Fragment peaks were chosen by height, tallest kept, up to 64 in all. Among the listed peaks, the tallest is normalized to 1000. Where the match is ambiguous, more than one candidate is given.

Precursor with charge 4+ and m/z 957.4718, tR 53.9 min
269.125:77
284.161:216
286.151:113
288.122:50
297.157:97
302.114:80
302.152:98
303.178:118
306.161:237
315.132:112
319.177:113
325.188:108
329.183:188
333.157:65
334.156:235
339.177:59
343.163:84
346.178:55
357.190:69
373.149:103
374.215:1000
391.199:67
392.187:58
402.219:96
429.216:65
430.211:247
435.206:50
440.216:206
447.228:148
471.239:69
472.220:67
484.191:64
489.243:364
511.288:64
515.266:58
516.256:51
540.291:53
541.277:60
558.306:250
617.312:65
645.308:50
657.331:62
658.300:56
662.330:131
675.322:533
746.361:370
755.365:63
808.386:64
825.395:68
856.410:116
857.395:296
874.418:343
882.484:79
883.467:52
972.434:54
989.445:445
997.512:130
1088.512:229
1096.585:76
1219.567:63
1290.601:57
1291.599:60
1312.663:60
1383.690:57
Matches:
* FWTNLYSLTVPFGQKPNIDVTDAMVDQAWDAQR (90%)
Modifications: none
Formula: C174H256N44O52S
Calculated mass: 3825.8461 Da
Mass error: +3.1 ppm
Explained intensity: 78%
Bonds covered: 15 of 32
Protein match: Angiotensin-converting enzyme 2 (ACE2, Q9BYF1)
Location: 274-306
Taxon: Homo sapiens
Residues whose order the peaks leave open: F1-W2, N4-L5, S7-N17, I18-D22, Q32-R33
Fragment annotation: 303.178: y2 +QR | 374.215: y3 +A | 489.243: y4 +D | 675.322: y5 +W | 746.361: y6 +A | 874.418: y7 +Q | 989.445: y8 +D | 1088.512: y9 +V | 1219.567: y10 +M | 1290.601: y11 +A | 334.156: b2 +FW | 435.206: b3 +T | 662.330: b5 +NL | 825.395: b6 +Y | 997.512: b17++ | 286.151: y2-NH3 | 357.190: y3-NH3 | 472.220: y4-NH3 | 658.300: y5-NH3 | 856.410: y7-H2O | 857.395: y7-NH3 | 645.308: b5-NH3 | 306.161: a2 | 288.122: internal-TDA | 302.114: internal-WD | 302.152: internal-PFG | 315.132: internal-DQA | 325.188: internal-PNI | 329.183: internal-TNL | 333.157: internal-FGQ | 343.163: internal-NID | 373.149: internal-AWD | 391.199: internal-NLY | 430.211: internal-PFGQ | 440.216: internal-PNID | 515.266: internal-WTNL | 558.306: internal-PFGQK | 1291.599: y11 iso1

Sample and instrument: This sample is of Homo sapiens origin. Recorded for this sample: material: urinary exosomes. Digested with trypsin. Ions fragmented via HCD.